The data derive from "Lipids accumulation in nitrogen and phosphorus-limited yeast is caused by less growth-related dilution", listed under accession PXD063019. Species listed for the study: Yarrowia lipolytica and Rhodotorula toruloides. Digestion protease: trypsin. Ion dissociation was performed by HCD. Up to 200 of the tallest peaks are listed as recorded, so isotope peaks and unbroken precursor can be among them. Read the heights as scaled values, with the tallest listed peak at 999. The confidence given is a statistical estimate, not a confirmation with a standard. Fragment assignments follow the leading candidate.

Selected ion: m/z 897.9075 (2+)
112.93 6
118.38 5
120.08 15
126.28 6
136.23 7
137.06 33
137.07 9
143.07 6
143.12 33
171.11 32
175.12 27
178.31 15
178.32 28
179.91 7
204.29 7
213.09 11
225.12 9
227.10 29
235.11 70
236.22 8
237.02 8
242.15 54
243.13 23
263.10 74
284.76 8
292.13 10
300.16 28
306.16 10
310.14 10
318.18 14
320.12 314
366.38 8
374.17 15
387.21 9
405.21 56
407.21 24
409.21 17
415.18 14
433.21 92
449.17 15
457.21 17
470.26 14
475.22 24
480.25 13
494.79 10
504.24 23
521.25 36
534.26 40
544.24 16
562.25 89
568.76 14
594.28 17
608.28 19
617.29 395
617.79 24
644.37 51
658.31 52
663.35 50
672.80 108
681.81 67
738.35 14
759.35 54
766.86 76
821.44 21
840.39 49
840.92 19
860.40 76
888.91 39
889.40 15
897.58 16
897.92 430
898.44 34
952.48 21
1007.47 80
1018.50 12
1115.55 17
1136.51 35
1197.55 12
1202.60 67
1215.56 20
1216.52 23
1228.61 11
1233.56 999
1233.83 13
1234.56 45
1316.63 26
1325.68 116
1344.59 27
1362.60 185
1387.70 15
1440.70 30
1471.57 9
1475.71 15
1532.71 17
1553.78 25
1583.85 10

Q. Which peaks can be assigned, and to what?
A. 175.12 -> y1; 306.16 -> y2; 407.21 -> y3; 521.25 -> y4; 658.31 -> y5; 759.35 -> y6; 860.40 -> y7; 1007.47 -> y8; 504.24 -> y8++; 1136.51 -> y9; 568.76 -> y9++; 1233.56 -> y10; 617.29 -> y10++; 1362.60 -> y11; 681.81 -> y11++; 738.35 -> y12++; 1532.71 -> y13; 766.86 -> y13++; 840.39 -> y14++; 263.10 -> b2; 320.12 -> b3; 433.21 -> b4; 562.25 -> b5; 1215.56 -> y10-H2O; 608.28 -> y10-H2O++; 1344.59 -> y11-H2O; 672.80 -> y11-H2O++; 544.24 -> b5-H2O; 235.11 -> a2; 292.13 -> a3; 405.21 -> a4; 534.26 -> a5; 888.91 -> precursor-H2O++; 143.12 -> int GL-CO; 171.11 -> int GL; 225.12 -> int LE-H2O; 227.10 -> int EP; 243.13 -> int LE; 300.16 -> int GLE; 318.18 -> int FGL; 374.17 -> int PEF; 475.22 -> int PEFT; 120.08 -> imm F; 617.79 -> y10++ M+1; 889.40 -> precursor-H2O++ M+1; 1234.56 -> y10 M+1

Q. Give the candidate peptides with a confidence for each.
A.
* DFGLEPEFTTHNTMR: 0.99

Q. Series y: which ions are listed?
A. y1, y2, y3, y4, y5, y6, y7, y8, y9, y10, y11, y12, y13 and y14.

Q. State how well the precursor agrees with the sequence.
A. The calculated m/z equals 897.9094; accordingly, the error equals -2.1 ppm.